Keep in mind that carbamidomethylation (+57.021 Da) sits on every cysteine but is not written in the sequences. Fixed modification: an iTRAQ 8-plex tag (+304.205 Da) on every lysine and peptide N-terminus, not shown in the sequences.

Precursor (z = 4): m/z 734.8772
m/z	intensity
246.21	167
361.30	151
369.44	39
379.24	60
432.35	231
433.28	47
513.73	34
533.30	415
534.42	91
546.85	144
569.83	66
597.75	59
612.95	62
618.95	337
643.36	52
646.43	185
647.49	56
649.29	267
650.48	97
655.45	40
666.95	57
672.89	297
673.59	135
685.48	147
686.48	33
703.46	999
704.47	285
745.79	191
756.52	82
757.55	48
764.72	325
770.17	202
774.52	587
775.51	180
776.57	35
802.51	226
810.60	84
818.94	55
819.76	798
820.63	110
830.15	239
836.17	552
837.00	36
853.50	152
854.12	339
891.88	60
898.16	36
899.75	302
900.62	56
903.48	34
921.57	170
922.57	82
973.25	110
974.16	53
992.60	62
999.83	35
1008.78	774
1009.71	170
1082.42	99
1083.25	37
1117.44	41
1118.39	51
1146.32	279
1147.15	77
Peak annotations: 246.21 y2 | 361.30 y3 | 369.44 b1^2 | 432.35 y4 | 433.28 y4 13C | 533.30 y5 | 534.42 y5 13C | 646.43 y6 | 647.49 y6 13C | 655.45 b6^2 | 685.48 y7-H2O | 703.46 y7 | 704.47 y7 13C | 756.52 y8-H2O | 770.17 b8^2 | 774.52 y8 | 775.51 y8 13C | 819.76 b9^2 | 899.75 b10^2 | 903.48 y9-H2O | 921.57 y9 | 922.57 y9 13C | 973.25 b11^2 | 992.60 y10 | 1008.78 b12^2 | 1082.42 b13^2 | 1146.32 b15^2
Sequence: KICALDDNVCM(+15.99)AFAGLTADAR - 99%
Chemical formula: C110[13C]14H206N34[15N]2O39S3 | Precursor error: -0.6 ppm | Explained intensity: 58% | Cleavages seen: 14 of 20 | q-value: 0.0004 | Observed mass: 2935.480 Da | Residues whose order the peaks leave open: I2-D6, D7-N8, A20-R21

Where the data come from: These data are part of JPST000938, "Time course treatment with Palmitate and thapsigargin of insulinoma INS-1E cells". Organism: Rattus rattus. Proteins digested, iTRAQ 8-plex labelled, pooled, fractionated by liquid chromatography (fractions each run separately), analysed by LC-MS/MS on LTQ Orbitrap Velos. Experimental condition: material: INS-1E insulinoma cells; strain: INS-1E. enzyme=trypsin. Spectra were acquired by CID fragmentation; the instrument was LTQ Orbitrap Velos. Fragment tolerance: 0.5 m/z.